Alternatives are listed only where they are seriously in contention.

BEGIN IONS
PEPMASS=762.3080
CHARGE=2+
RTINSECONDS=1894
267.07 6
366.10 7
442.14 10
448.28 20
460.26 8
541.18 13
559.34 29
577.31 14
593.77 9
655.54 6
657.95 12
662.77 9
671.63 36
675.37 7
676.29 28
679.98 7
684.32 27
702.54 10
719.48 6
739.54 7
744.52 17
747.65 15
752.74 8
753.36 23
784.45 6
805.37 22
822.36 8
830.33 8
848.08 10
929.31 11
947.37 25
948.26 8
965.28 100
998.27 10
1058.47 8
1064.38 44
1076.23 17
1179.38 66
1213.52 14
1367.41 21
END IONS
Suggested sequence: GVGMDVC[Carbamidomethyl]EVEHEY
Reliability: 0.99
Lower-ranked matches: none close
Elemental formula: C63H94N16O24S2
Calculated monoisotopic mass: 1522.6068 Da
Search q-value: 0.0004
Organism: Anaerotignum neopropionicum
Peak labels: 442.14 b5-H2O+, 448.28 y3+, 460.26 b5+, 541.18 b6-H2O+, 559.34 b6+, 577.31 y4+, 655.54 y10++, 671.63 b12++, 675.37 y11-H2O++, 676.29 y5+, 684.32 y11++, 719.48 b7+, 753.36 precursor-H2O++, 805.37 y6+, 830.33 b8-H2O+, 848.08 b8+, 929.31 b9-H2O+, 947.37 b9+, 948.26 b9+ iso1, 965.28 y7+, 1058.47 b10-H2O+, 1064.38 y8+, 1076.23 b10+, 1179.38 y9+, 1213.52 b11+, 1367.41 y11+

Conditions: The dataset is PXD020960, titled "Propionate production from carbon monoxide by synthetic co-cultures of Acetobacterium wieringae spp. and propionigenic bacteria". The study covers Acetobacterium wieringae and Anaerotignum neopropionicum DSM 3847. enzyme=trypsin. Run on LTQ Orbitrap, fragmented with CID. Fragment tolerance: 0.5 m/z.